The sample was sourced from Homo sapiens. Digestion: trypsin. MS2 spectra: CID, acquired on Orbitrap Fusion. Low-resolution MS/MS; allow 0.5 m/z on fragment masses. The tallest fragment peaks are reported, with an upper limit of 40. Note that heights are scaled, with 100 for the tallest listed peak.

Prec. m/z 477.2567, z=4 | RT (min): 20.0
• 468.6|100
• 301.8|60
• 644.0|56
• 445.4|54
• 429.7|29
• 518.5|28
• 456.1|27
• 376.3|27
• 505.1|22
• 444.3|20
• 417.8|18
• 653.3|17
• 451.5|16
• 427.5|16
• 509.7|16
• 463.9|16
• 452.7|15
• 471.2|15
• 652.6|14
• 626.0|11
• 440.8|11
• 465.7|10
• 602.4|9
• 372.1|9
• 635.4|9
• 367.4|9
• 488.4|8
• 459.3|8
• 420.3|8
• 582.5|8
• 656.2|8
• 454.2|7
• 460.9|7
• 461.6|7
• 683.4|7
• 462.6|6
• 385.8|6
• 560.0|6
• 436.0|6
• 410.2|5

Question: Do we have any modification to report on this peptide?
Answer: Yes, this peptide carries a TMT 6/10/11-plex tag on the N-terminus and a TMT 6/10/11-plex tag on K13.

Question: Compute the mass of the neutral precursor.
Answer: A neutral mass of 1904.998 Da follows from (m/z − 1.00728) × 4.

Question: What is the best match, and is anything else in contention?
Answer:
- [TMT6plex]-DVPDSQQHPAPEK[TMT6plex], near certain, 99%

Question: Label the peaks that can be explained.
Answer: 301.8 y3 2+ | 376.3 y1 | 385.8 y5 2+ | 417.8 y9 3+ | 444.3 b2 | 445.4 y6-H2O 2+ | 454.2 y6 2+ | 456.1 y10 3+ | 518.5 y7 2+ | 582.5 y8 2+ | 602.4 y3 | 626.0 y9 2+ | 644.0 b10-H2O 2+ | 656.2 b4 | 683.4 y10 2+

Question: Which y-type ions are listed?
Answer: y1, y3, y5, y6, y7, y8, y9 and y10.

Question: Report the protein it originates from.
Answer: Bromodomain-containing protein 4 (BRD4, O60885), residues 334 to 346.

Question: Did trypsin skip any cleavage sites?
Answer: No missed sites.

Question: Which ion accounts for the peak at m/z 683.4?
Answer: At m/z 683.4: y10 2+, corresponding to the last 10 residues (DSQQHPAPEK), charge 2+.